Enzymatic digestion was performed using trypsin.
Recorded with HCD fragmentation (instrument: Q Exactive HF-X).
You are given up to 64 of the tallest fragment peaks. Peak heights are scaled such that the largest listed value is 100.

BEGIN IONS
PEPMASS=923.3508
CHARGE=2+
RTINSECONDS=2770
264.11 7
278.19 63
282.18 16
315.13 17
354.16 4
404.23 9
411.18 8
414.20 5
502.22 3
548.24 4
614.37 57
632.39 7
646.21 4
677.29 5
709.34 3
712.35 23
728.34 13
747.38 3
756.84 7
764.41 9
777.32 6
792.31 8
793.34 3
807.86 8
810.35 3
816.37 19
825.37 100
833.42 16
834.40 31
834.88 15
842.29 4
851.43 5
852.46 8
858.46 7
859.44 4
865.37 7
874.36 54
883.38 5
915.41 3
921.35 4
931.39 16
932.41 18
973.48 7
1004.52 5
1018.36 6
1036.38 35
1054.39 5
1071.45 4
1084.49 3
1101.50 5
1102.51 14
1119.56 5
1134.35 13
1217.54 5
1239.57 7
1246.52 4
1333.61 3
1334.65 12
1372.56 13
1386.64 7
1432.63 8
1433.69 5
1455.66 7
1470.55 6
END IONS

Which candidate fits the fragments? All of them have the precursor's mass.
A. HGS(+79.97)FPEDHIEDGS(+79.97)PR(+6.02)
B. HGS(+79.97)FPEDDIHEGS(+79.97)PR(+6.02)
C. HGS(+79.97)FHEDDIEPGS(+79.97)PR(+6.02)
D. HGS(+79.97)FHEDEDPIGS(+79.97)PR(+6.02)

D, that is, HGS(+79.97)FHEDEDPIGS(+79.97)PR(+6.02). In terms of matched b and y ions, the counts are 1 for A, 1 for B, 3 for C and 5 for D.

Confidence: 0.99
What each peak is: y2 at 278.19, y6-H3PO4 at 614.37, parent-H3PO4^2 at 874.36, b9-H3PO4 at 1036.38, y6 at 712.35, y10-H3PO4 at 1102.51, b9 at 1134.35, y4-H3PO4 at 404.23, b4-H3PO4 at 411.18, b7-H3PO4 at 792.31, y12-H3PO4 at 1386.64, y11-H3PO4 at 1239.57, b3-H3PO4 at 264.11, y9-H3PO4 at 973.48, y13-H3PO4^2 at 777.32, b5-H3PO4 at 548.24, b5 at 646.21, b8-H3PO4 at 921.35, b11-H3PO4 at 1246.52, y9 at 1071.45, y7-NH3 at 810.35